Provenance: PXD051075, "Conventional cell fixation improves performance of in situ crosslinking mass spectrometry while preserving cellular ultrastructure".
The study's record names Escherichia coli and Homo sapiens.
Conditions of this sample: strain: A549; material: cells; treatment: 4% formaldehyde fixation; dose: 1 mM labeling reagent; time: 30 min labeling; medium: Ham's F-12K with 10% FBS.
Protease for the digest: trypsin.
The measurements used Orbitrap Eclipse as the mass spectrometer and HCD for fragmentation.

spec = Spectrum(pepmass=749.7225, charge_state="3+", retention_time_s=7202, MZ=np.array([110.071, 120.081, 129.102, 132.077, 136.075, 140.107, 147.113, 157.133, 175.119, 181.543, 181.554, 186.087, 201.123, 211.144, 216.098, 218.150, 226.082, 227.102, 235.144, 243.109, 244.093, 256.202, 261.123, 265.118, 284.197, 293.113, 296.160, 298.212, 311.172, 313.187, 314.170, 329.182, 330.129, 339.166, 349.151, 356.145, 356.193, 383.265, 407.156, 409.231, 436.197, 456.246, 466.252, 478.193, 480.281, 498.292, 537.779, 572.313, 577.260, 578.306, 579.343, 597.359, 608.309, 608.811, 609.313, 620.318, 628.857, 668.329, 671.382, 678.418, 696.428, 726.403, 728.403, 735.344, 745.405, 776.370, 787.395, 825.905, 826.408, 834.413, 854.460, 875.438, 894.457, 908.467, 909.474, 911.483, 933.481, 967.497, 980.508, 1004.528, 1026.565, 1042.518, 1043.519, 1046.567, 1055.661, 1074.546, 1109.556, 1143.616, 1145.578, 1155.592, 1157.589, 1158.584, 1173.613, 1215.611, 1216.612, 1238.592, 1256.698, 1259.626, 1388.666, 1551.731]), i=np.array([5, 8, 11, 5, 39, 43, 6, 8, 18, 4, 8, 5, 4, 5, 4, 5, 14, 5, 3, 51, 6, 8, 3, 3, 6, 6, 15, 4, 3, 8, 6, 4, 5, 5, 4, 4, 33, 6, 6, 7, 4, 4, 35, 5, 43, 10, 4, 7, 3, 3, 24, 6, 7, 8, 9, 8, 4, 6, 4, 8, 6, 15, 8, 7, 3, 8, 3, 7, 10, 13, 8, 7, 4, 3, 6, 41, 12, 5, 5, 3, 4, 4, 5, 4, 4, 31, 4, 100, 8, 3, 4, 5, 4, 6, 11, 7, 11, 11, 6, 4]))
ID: EK(+56.03)K(+56.03)VVYENAYGQFIGPHR
How sure: fairly high, 90%
Other candidates: nothing close
Theoretical neutral mass: 2246.1484 Da; Share of listed intensity explained: 46%; Bond coverage: 14 of 17; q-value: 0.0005; Precursor neutral mass: 2246.146 Da
Fragment assignments:
480.281: b3-H2O
911.483: y8
136.075: immonium Y
466.252: y4
1074.546: y9
175.119: y1
726.403: y6
296.160: b2-H2O
226.082: internal-EN-H2O
1259.626: y11
498.292: b3
826.408: b13-NH3^2
256.202: internal-K(+56.03)V-CO
1145.578: y10
678.418: b5-H2O
776.370: y13^2
120.081: immonium F
854.460: y7
825.905: y14^2
409.231: y3
875.438: y15^2
293.113: internal-YE
314.170: b2
597.359: b4
1388.666: y12
407.156: internal-YEN
284.197: internal-K(+56.03)V
244.093: internal-EN
696.428: b5
383.265: internal-K(+56.03)VV
186.087: internal-NA
967.497: y16^2
110.071: immonium H
478.193: internal-YENA
894.457: y8-NH3
216.098: internal-EN-CO
456.246: y8^2
537.779: y9^2
1173.613: b9
1551.731: y13
349.151: internal-NAY
578.306: b9-H2O^2
265.118: internal-YE-CO
1155.592: b9-H2O